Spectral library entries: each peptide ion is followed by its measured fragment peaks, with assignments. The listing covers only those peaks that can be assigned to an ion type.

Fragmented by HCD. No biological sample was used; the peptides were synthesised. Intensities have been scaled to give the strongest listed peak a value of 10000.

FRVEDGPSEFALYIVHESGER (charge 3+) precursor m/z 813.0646
mz 110.071 intensity 782 [immonium H]
mz 120.081 intensity 3369 [immonium F]
mz 136.076 intensity 3299 [immonium Y]
mz 175.119 intensity 1566 [y1]
mz 357.661 intensity 3579 [y6(2+)]
mz 361.186 intensity 835 [y3]
mz 407.198 intensity 2212 [y7(2+)]
mz 448.217 intensity 2875 [y4]
mz 463.742 intensity 2236 [y8(2+)]
mz 500.223 intensity 703 [b9-H2O(2+)]
mz 500.726 intensity 813 [b9-NH3(2+)]
mz 509.238 intensity 1726 [b9(2+)]
mz 532.287 intensity 884 [b4]
mz 545.268 intensity 4234 [y9(2+)]
mz 577.255 intensity 4580 [y5]
mz 582.771 intensity 3166 [b10(2+)]
mz 601.815 intensity 1974 [y10(2+)]
mz 609.290 intensity 1339 [b11-H2O(2+)]
mz 618.288 intensity 4921 [b11(2+)]
mz 637.342 intensity 1103 [y11(2+)]
mz 647.316 intensity 4892 [b5]
mz 674.831 intensity 4011 [b12(2+)]
mz 704.341 intensity 1008 [b6]
mz 710.866 intensity 786 [y12(2+)]
mz 714.314 intensity 10000 [y6]
mz 747.364 intensity 741 [b13-H2O(2+)]
mz 747.867 intensity 1077 [b13-H2O(2+) iso1]
mz 756.363 intensity 3493 [b13(2+)]
mz 756.867 intensity 3827 [b13(2+) iso1]
mz 807.070 intensity 2217 [prec-H2O(3+)]
mz 807.389 intensity 3818 [prec-NH3(3+)]
mz 862.453 intensity 727 [b15(2+)]
mz 888.424 intensity 788 [b8]
mz 895.938 intensity 6039 [y16(2+)]
mz 926.472 intensity 5963 [y8]
mz 930.971 intensity 2131 [b16(2+)]
mz 995.493 intensity 1794 [b17(2+)]
mz 1017.469 intensity 2254 [b9]
mz 1039.000 intensity 968 [b18(2+)]
mz 1039.510 intensity 1525 [b18(2+) iso1]
mz 1067.510 intensity 795 [b19(2+)]
mz 1089.530 intensity 6605 [y9]
mz 1132.047 intensity 911 [b20(2+)]
mz 1132.552 intensity 1430 [b20(2+) iso1]
mz 1202.607 intensity 2468 [y10]
mz 1235.563 intensity 4380 [b11]
mz 1273.660 intensity 1182 [y11]
mz 1348.654 intensity 3379 [b12]
mz 1511.727 intensity 1442 [b13]
mz 1723.886 intensity 1039 [b15]
Reliability: 99%

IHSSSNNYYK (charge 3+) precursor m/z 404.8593
mz 110.071 intensity 1742 [immonium H]
mz 129.102 intensity 3159 [y1-H2O]
mz 130.086 intensity 3923 [y1-NH3]
mz 136.076 intensity 9443 [immonium Y]
mz 147.077 intensity 434 [y2-NH3(2+)]
mz 147.113 intensity 6299 [y1]
mz 184.072 intensity 503 [int. SN-H2O]
mz 202.082 intensity 387 [int. SN]
mz 223.155 intensity 987 [a2]
mz 228.610 intensity 314 [y3-NH3(2+)]
mz 229.092 intensity 328 [int. NN]
mz 237.123 intensity 402 [y3(2+)]
mz 247.622 intensity 679 [b5-H2O(2+)]
mz 250.118 intensity 1208 [int. NY-CO]
mz 251.150 intensity 8486 [b2]
mz 278.114 intensity 807 [int. NY]
mz 292.165 intensity 967 [y2-H2O]
mz 304.642 intensity 317 [b6-H2O(2+)]
mz 310.176 intensity 10000 [y2]
mz 320.171 intensity 960 [b3-H2O]
mz 338.182 intensity 3306 [b3]
mz 362.152 intensity 570 [b7-NH3(2+)]
mz 407.204 intensity 3640 [b4-H2O]
mz 425.214 intensity 2134 [b4]
mz 441.176 intensity 635 [int. NYY]
mz 473.239 intensity 5205 [y3]
mz 484.251 intensity 435 [a5]
mz 494.237 intensity 3901 [b5-H2O]
mz 512.247 intensity 2081 [b5]
mz 541.728 intensity 316 [y9-NH3(2+)]
mz 570.256 intensity 2971 [y4-NH3]
mz 587.282 intensity 3601 [y4]
mz 608.282 intensity 1199 [b6-H2O]
mz 626.289 intensity 2815 [b6]
mz 684.299 intensity 1630 [y5-NH3]
mz 701.324 intensity 823 [y5]
mz 723.305 intensity 1409 [b7-NH3]
mz 740.332 intensity 1798 [b7]
Reliability: 99%

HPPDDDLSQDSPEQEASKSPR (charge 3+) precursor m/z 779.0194
mz 101.070 intensity 576 [immonium Q]
mz 110.071 intensity 2298 [immonium H]
mz 175.117 intensity 389 [y1]
mz 199.106 intensity 550 [int. PE-CO]
mz 201.123 intensity 418 [int. LS]
mz 216.097 intensity 483 [int. SQ]
mz 227.101 intensity 933 [int. PE]
mz 235.119 intensity 4561 [b2]
mz 244.091 intensity 895 [int. QD]
mz 258.107 intensity 575 [int. EQ]
mz 272.170 intensity 1353 [y2]
mz 314.132 intensity 375 [int. SPE]
mz 323.183 intensity 649 [y6(2+)]
mz 331.123 intensity 1093 [int. SQD]
mz 355.160 intensity 1136 [int. PEQ]
mz 359.203 intensity 2502 [y3]
mz 439.192 intensity 413 [b8(2+)]
mz 442.729 intensity 869 [y8-H2O(2+)]
mz 443.230 intensity 1185 [y8-NH3(2+)]
mz 451.737 intensity 953 [y8(2+)]
mz 484.202 intensity 514 [int. PEQE]
mz 487.297 intensity 719 [y4]
mz 516.254 intensity 530 [y9(2+)]
mz 540.194 intensity 814 [int. PPDDD]
mz 551.726 intensity 428 [b10-H2O(2+)]
mz 556.270 intensity 909 [y10-NH3(2+)]
mz 560.726 intensity 501 [b10(2+)]
mz 562.221 intensity 683 [b5]
mz 564.786 intensity 5983 [y10(2+)]
mz 574.333 intensity 2554 [y5]
mz 595.245 intensity 438 [b11-H2O(2+)]
mz 599.300 intensity 418 [y11-H2O(2+)]
mz 608.302 intensity 3787 [y11(2+)]
mz 645.368 intensity 3041 [y6]
mz 653.276 intensity 765 [int. PPDDDL]
mz 659.247 intensity 479 [b6-H2O]
mz 665.815 intensity 391 [y12(2+)]
mz 677.256 intensity 1618 [b6]
mz 700.985 intensity 500 [y19(3+)]
mz 720.850 intensity 377 [y13-H2O(2+)]
mz 721.334 intensity 581 [y13-NH3(2+)]
mz 733.334 intensity 10000 [y20(3+)]
mz 772.320 intensity 667 [b7-H2O]
mz 773.015 intensity 4599 [prec-H2O(3+)]
mz 774.409 intensity 3205 [y7]
mz 790.336 intensity 2735 [b7]
mz 829.893 intensity 558 [y15(2+)]
mz 830.397 intensity 700 [y15(2+) iso1]
mz 859.361 intensity 1061 [b8-H2O]
mz 877.364 intensity 1466 [b8]
mz 885.434 intensity 614 [y8-NH3]
mz 902.469 intensity 2911 [y8]
mz 1005.422 intensity 909 [b9]
mz 1013.499 intensity 495 [y9-H2O]
mz 1031.519 intensity 1504 [y9]
mz 1042.473 intensity 748 [y19-NH3(2+)]
mz 1050.967 intensity 3970 [y19(2+)]
mz 1099.502 intensity 2789 [y20(2+)]
mz 1102.455 intensity 631 [b10-H2O]
mz 1103.435 intensity 480 [b10-NH3]
mz 1110.544 intensity 466 [y10-H2O]
mz 1120.445 intensity 1543 [b10]
mz 1128.564 intensity 4200 [y10]
mz 1189.490 intensity 1281 [b11-H2O]
mz 1190.473 intensity 858 [b11-NH3]
mz 1207.494 intensity 2172 [b11]
mz 1215.579 intensity 1290 [y11]
mz 1330.619 intensity 1234 [y12]
mz 1433.580 intensity 462 [b13]
Reliability: 99%